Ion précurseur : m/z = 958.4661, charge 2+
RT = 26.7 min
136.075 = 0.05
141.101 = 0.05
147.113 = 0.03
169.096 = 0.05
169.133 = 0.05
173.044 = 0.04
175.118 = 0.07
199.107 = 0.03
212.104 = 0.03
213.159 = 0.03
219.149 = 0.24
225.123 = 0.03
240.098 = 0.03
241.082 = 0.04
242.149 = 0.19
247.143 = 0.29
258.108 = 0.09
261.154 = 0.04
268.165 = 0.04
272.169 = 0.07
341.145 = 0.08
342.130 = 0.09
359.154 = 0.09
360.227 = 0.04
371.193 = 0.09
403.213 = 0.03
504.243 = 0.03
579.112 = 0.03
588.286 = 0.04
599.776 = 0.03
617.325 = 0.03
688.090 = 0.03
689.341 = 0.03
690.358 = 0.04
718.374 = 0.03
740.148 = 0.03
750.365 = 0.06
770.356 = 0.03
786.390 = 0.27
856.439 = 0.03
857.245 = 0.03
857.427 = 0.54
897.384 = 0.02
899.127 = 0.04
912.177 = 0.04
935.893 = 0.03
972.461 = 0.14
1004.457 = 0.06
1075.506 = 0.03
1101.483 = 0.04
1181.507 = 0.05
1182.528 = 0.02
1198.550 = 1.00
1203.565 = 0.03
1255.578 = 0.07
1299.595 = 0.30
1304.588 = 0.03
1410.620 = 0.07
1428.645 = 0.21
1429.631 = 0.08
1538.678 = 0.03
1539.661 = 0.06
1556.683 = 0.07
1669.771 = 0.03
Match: FVIQETPEDAPTGQMPR (0.99)
Mods: none
Chemical formula: C83H130N22O28S
Calculated mass: 1914.9146 Da
Intensity explained: 81%
Bonds covered: 14 of 16
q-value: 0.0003
Organism: Plasmodium falciparum
Measured neutral mass: 1914.918 Da
Stretches of unproven order: F1-V2, G13-Q14
Interpreted peaks: internal AP-CO (141.101) | internal AP (169.096) | y(1) (175.118) | internal TP (199.107) | internal VI (213.159) | a(2) (219.149) | internal QE-H2O (240.098) | internal IQ (242.149) | b(2) (247.143) | internal QE (258.108) | y(2) (272.169) | internal QET-H2O (341.145) | internal PED (342.130) | internal QET (359.154) | b(3) (360.227) | internal IQE (371.193) | y(3) (403.213) | y(5) (588.286) | y(11)²⁺ (599.776) | b(5) (617.325) | y(6) (689.341) | b(6) (718.374) | y(7) (786.390) | y(8) (857.427) | y(9) (972.461) | y(10) (1101.483) | y(11)-NH3 (1181.507) | y(11) (1198.550) | y(12) (1299.595) | y(13)-H2O (1410.620) | y(13) (1428.645) | y(14)-H2O (1538.678) | y(14)-NH3 (1539.661) | y(14) (1556.683) | y(15) (1669.771)

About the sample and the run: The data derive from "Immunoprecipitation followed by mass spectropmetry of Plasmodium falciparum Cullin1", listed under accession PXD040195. Sampled organism(s): Plasmodium falciparum 3D7. Experimental condition: material: parasite lysate (asexual erythrocytic stages); genotype: GFP-expressing control; treatment: GFP-Trap immunoprecipitation; time: asynchronous culture; medium: RPMI 1640-albumax with human erythrocytes; extract: GFP-Trap eluate, in-gel tryptic digest. The digestion used trypsin. MS instrument: Q Exactive HF | fragmentation: HCD.